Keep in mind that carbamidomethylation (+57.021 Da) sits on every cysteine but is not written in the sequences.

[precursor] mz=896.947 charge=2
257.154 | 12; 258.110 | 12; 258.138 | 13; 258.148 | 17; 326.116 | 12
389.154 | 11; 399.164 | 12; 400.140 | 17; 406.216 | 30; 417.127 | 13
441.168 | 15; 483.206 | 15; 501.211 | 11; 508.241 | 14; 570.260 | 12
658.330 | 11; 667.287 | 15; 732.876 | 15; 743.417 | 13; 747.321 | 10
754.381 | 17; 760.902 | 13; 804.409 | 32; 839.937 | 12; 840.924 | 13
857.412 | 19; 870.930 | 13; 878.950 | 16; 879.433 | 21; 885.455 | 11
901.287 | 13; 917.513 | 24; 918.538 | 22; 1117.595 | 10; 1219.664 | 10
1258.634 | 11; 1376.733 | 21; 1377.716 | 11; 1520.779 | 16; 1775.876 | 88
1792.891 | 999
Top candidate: NASGSTGTAELRLEMQK (90%)
Calculated mass: 1791.8785 Da
Matched intensity: 73%
Cleavages seen: 9 of 16
Protein match: Succinate dehydrogenase flavoprotein subunit (CCNA_03642, A0A0H3CCQ9)
Precursor neutral mass: 1791.879 Da
Order not fixed by the main ion series: G4-S5, T6-T8, L11-L13, M15-K17
Annotated peaks: 406.216 = y(3), 917.513 = y(7), 1117.595 = y(9), 1376.733 = y(12), 1520.779 = y(14), 760.902 = y(14)++, 804.409 = y(15)++, 839.937 = y(16)++, 747.321 = b(9), 1258.634 = b(13), 258.148 = y(2)-NH3, 399.164 = b(5)-H2O, 400.140 = b(5)-NH3, 1792.891 = precursor

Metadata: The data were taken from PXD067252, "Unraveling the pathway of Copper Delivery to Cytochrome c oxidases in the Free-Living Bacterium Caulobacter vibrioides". Organism(s): Caulobacter vibrioides NA1000. Recorded for this sample: strain: NA1000; material: whole cells. The protein sample was treated with trypsin for digestion. The measurements were made on timsTOF Pro.